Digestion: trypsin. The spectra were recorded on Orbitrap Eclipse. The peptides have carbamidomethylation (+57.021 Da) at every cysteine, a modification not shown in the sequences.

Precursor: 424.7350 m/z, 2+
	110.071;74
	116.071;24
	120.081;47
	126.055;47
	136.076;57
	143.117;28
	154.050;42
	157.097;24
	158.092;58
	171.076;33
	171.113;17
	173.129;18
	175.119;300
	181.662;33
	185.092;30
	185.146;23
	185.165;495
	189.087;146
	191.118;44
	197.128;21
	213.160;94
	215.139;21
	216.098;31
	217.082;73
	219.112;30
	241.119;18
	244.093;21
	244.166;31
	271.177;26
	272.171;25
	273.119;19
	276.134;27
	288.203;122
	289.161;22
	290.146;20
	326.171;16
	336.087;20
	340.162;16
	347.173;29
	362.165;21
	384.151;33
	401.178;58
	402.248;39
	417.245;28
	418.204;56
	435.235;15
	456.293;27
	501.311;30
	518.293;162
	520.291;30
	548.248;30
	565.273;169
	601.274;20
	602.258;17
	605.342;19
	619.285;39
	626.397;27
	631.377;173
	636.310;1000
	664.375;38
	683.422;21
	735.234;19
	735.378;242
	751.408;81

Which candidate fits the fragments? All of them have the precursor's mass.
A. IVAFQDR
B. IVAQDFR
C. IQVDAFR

A: IVAFQDR. The number of matched b and y ions is 7 for A, 5 for B and 2 for C.

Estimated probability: 99%
Fragment matches: 175.119 (y1), 290.146 (y2), 418.204 (y3), 565.273 (y4), 636.310 (y5), 735.378 (y6), 213.160 (b2), 158.092 (y1-NH3), 273.119 (y2-NH3), 401.178 (y3-NH3), 548.248 (y4-NH3), 619.285 (y5-NH3), 185.165 (a2), 143.117 (int. VA-CO), 171.113 (int. VA), 191.118 (int. AF-CO), 216.098 (int. QD-CO), 219.112 (int. AF), 244.093 (int. QD), 276.134 (int. FQ), 347.173 (int. AFQ), 120.081 (imm(F))